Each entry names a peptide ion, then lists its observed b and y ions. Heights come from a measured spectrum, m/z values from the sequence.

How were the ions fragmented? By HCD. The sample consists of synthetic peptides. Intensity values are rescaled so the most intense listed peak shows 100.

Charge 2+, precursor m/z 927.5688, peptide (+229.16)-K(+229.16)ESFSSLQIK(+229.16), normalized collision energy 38
376.276 100 y1+
489.360 46 y2+
519.305 5 b5++
562.821 14 b6++
587.428 38 b1+
617.418 25 y3+
619.363 9 b7++
683.393 35 b8++
716.471 31 b2+
730.502 12 y4+
739.935 4 b9++
803.503 14 b3+
817.534 13 y5+
904.567 17 y6+
950.571 18 b4+
1037.603 16 b5+
1051.635 7 y7+
1124.635 20 b6+
1138.667 15 y8+
1237.719 23 b7+
1267.710 14 y9+
1365.778 36 b8+
1478.862 14 b9+

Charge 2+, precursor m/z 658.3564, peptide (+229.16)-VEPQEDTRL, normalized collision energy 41
288.203 4 y2+
329.239 34 b1+
389.251 100 y3+
458.281 73 b2+
504.278 6 y4+
555.334 5 b3+
592.809 2 b8++
633.320 2 y5+
683.393 17 b4+
761.379 2 y6+
812.435 10 b5+
858.432 39 y7+
927.462 42 b6+
987.474 8 y8+
1028.510 5 b7+

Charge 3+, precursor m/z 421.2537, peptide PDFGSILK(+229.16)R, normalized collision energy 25
175.119 3 y1+
213.087 14 b2+
360.155 1 b3+
423.292 3 y5++
451.803 21 y6++
525.337 74 y7++
582.851 100 y8++

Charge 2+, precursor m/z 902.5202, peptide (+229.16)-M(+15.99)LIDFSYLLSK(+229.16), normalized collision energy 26
376.276 39 y1+
377.206 46 b1+
463.308 72 y2+
490.290 31 b2+
576.392 41 y3+
603.374 46 b3+
689.476 27 y4+
718.401 85 b4+
852.539 22 y5+
865.469 20 b5+
939.571 33 y6+
952.501 14 b6+
1086.640 100 y7+
1115.564 13 b7+
1201.667 51 y8+
1228.649 21 b8+
1314.751 27 y9+
1341.733 24 b9+
1427.835 27 y10+

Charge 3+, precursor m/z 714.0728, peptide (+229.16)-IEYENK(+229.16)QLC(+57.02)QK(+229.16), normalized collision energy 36
343.254 40 b1+
376.276 58 y1+
472.297 36 b2+
504.334 23 y2+
618.355 29 b6++
631.886 12 y6++
635.360 23 b3+
664.365 45 y3+
682.385 100 b7++
688.908 26 y7++
738.927 33 b8++
753.429 17 y8++
764.403 28 b4+
777.449 40 y4+
818.942 15 b9++
834.961 35 y9++
882.971 17 b10++
899.482 45 y10++
905.508 18 y5+